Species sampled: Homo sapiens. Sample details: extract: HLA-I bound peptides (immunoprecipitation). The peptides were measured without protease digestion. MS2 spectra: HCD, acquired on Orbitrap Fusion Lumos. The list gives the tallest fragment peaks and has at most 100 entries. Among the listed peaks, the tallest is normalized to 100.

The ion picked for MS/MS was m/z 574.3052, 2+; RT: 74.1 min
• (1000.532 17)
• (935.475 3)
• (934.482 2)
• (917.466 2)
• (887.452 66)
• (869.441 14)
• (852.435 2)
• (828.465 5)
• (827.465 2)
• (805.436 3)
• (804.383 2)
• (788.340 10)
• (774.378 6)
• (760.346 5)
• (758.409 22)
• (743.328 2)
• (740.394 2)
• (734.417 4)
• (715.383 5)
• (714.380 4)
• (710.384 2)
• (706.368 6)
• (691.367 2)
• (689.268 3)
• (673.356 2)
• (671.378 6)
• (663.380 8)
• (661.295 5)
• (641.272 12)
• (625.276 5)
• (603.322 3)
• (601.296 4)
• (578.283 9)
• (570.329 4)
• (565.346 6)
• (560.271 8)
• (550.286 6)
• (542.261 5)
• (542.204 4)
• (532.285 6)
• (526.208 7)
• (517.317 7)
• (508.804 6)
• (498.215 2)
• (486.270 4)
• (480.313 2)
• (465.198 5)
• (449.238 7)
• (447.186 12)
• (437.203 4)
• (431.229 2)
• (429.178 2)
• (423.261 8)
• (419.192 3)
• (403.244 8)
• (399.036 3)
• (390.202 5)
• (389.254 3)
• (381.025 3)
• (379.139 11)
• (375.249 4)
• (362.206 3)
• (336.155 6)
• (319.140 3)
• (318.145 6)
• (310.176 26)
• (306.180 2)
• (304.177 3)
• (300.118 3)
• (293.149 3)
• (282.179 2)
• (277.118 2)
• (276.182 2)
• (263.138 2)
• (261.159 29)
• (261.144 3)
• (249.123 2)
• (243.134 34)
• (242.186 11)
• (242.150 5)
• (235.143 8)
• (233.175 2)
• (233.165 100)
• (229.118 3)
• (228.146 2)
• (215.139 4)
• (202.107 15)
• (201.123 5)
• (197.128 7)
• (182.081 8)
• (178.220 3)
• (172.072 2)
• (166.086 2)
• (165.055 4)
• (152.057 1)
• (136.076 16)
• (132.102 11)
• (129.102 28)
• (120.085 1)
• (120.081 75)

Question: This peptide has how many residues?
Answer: 9 residues in total.

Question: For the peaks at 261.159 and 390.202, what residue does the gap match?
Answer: Peak-to-peak difference 129.043; matches glutamate (E), residue mass 129.043.

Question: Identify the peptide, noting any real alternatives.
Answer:
1) FLESTFLKY (prob. 99%)

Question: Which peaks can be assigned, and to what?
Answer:
- y1, 182.081
- y2, 310.176
- y3, 423.261
- y4, 570.329
- y5, 671.378
- y6, 758.409
- y7, 887.452
- y8, 1000.532
- b2, 261.159
- b3, 390.202
- b5, 578.283
- y2-NH3, 293.149
- y6-H2O, 740.394
- y7-H2O, 869.441
- b5-H2O, 560.271
- a2, 233.165
- a3, 362.206
- a5, 550.286
- internal-LE-CO, 215.139
- internal-LK, 242.186
- internal-LE, 243.134
- internal-TF, 249.123
- internal-STF-H2O, 318.145
- internal-STF, 336.155
- internal-FLK, 389.254
- internal-STFL, 449.238
- internal-ESTF, 465.198
- immonium F, 120.081
- immonium Y, 136.076